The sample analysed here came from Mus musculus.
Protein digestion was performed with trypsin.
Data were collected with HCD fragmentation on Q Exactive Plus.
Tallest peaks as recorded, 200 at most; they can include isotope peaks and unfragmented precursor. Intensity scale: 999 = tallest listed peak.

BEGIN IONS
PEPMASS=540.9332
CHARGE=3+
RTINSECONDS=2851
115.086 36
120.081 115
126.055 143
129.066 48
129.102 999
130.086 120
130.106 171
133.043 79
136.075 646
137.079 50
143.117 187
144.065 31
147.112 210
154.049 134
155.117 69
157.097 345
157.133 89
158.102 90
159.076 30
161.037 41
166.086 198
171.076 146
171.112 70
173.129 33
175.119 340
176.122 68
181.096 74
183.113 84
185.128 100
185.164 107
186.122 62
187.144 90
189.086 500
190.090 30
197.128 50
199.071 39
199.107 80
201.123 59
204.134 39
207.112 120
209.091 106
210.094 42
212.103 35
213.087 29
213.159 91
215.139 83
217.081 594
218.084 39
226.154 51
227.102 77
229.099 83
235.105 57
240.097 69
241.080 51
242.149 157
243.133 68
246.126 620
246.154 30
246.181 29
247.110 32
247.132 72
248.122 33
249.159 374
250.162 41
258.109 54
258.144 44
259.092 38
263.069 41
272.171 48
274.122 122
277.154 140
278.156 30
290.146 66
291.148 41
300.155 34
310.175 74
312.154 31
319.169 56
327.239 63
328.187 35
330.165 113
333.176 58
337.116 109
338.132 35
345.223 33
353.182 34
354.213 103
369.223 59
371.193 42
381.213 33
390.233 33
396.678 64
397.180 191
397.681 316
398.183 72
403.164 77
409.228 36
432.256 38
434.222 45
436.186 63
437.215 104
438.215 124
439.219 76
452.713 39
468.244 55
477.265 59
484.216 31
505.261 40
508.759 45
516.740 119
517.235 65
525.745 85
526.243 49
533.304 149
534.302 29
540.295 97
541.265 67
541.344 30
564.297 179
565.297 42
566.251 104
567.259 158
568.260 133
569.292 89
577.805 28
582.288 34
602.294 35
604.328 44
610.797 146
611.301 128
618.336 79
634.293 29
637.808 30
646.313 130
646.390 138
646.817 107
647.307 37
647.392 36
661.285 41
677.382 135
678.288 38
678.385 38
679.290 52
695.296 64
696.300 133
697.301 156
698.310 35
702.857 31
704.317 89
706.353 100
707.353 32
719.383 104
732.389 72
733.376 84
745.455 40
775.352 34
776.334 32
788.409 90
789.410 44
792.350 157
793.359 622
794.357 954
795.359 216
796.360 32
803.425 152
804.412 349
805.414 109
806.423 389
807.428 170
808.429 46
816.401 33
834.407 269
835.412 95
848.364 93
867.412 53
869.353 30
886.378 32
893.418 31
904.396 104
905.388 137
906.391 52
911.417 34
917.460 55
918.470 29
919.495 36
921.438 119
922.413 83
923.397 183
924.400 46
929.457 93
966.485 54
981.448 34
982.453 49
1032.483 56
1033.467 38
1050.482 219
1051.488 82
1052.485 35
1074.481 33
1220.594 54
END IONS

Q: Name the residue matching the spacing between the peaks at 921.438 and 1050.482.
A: For a gap of 129.044, the match is glutamate (E), with residue mass 129.043.

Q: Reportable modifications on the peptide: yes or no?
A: No.

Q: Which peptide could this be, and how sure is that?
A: SELAGIEQSHTSAYK
Certainty: very strong

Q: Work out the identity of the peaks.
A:
| m/z | ion |
|---|---|
| 129.102 | y1-H2O |
| 130.086 | y1-NH3 |
| 130.106 | y1-H2O M+1 |
| 136.075 | immonium Y |
| 137.079 | immonium Y M+1 |
| 147.112 | y1 |
| 189.086 | a2 |
| 190.090 | a2 M+1 |
| 199.071 | b2-H2O |
| 217.081 | b2 |
| 218.084 | b2 M+1 |
| 242.149 | LAG internal |
| 300.155 | GIE internal |
| 310.175 | y2 |
| 312.154 | b3-H2O |
| 330.165 | b3 |
| 353.182 | IEQ-H2O internal |
| 371.193 | IEQ internal |
| 381.213 | y3 |
| 397.180 | HTSA internal |
| 398.183 | HTSA internal M+1 |
| 452.713 | y8-NH3++ |
| 468.244 | y4 |
| 516.740 | y9-H2O++ |
| 525.745 | y9++ |
| 526.243 | y9++ M+1 |
| 569.292 | y5 |
| 582.288 | y10++ |
| 610.797 | y11++ |
| 611.301 | y11++ M+1 |
| 637.808 | y12-NH3++ |
| 646.313 | y12++ |
| 646.817 | y12++ M+1 |
| 647.307 | b13-H2O++ |
| 702.857 | y13++ |
| 706.353 | y6 |
| 707.353 | y6 M+1 |
| 921.438 | y8 |
| 1050.482 | y9 |
| 1051.488 | y9 M+1 |
| 1052.485 | y9 M+2 |
| 1220.594 | y11 |
Further peaks fit a co-eluting peptide: C[+57.0215]IELSSGSVK/2 at m/z 540.27, with y2 246.181, b2 274.122, y4 390.233, b3 403.164, y5 477.265, y6 564.297, y7 677.382, y8 806.423